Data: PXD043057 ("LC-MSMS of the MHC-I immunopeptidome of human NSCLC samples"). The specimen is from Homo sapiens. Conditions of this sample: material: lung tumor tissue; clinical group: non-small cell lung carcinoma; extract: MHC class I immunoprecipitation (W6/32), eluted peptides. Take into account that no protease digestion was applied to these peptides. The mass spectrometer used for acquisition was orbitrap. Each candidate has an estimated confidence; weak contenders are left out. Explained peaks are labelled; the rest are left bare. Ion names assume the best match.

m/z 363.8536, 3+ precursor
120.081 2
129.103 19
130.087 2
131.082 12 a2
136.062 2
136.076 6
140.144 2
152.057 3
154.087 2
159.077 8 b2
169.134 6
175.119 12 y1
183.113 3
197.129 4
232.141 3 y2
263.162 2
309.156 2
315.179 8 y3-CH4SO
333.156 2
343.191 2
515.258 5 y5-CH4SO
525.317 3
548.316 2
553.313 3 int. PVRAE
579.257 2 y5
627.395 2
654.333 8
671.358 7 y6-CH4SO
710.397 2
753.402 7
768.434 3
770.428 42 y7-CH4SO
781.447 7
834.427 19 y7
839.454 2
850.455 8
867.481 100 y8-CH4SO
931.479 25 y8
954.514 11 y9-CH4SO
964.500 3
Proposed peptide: ASPVRAEM[+15.9949]GR, firm, 99%
PTMs: oxidation on M8
Chemical formula: C43H76N16O15S
Mass error: -0.6 ppm
Share of listed intensity explained: 70%
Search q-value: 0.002
Source protein: Alpha-2-macroglobulin (A2M, Q7SIH1)
Protein positions: 706-715
Neutral mass: 1088.539 Da